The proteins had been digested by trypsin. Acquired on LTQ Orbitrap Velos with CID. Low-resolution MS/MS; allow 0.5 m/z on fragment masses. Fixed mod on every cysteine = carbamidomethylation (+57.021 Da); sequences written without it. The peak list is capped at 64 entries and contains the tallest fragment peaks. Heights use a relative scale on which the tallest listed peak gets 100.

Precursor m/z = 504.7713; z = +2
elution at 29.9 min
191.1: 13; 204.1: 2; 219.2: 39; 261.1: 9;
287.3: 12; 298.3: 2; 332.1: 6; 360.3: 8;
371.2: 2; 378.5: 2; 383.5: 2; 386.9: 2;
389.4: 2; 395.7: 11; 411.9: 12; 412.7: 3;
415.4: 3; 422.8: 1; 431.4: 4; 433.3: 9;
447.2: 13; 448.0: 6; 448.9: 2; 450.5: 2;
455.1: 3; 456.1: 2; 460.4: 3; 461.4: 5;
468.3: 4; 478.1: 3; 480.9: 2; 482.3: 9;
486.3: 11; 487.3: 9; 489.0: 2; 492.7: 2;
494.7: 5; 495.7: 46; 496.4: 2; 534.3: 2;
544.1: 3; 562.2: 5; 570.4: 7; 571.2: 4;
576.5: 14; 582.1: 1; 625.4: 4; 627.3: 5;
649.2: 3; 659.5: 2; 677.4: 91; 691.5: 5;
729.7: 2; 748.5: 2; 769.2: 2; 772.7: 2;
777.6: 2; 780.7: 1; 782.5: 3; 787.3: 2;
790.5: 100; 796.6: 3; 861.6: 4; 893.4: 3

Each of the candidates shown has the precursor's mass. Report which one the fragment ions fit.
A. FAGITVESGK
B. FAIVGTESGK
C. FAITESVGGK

FAITESVGGK, labeled C.

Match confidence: 99%
Marked peaks: a2 (191.1), b2 (219.2), y3 (261.1), b3 (332.1), y4 (360.3), y8++ (395.7), y9++ (431.4), b4 (433.3), y5 (447.2), prec-H2O++ (495.7), b5 (562.2), y6 (576.5), b6 (649.2), y7-H2O (659.5), y7 (677.4), b7 (748.5), y8 (790.5), y9 (861.6)